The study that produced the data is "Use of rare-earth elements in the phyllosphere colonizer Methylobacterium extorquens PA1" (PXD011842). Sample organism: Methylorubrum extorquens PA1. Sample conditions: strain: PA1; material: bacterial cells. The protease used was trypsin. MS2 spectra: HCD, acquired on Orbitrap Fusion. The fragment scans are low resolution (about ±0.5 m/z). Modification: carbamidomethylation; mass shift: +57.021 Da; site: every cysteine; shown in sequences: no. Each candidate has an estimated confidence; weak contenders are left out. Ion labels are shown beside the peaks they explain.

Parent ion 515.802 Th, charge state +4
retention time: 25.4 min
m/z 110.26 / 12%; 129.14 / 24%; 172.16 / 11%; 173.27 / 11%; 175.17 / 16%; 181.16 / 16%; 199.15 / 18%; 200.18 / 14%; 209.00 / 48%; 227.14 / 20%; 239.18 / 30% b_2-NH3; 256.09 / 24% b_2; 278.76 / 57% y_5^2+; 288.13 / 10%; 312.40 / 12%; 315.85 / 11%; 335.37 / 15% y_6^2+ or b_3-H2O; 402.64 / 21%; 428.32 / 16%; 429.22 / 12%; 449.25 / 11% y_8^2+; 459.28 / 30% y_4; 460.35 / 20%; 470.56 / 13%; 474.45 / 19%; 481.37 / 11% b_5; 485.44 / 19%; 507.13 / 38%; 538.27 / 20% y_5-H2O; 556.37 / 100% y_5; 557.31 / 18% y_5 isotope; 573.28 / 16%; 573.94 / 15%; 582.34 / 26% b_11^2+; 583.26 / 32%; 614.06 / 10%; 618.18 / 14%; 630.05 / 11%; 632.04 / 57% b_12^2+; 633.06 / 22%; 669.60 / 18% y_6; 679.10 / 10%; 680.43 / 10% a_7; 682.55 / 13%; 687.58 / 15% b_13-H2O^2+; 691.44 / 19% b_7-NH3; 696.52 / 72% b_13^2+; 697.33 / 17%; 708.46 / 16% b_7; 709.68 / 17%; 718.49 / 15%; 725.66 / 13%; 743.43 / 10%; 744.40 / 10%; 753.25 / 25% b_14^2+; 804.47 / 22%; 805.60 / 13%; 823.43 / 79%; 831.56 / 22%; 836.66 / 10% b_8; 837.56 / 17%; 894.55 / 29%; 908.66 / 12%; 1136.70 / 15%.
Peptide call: VRPGAQVKPETVELPPSKK
Est. probability: 0.99
Elemental formula: C92H158N26O27 | Monoisotopic mass: 2059.1790 Da | Bonds covered: 9 of 18 | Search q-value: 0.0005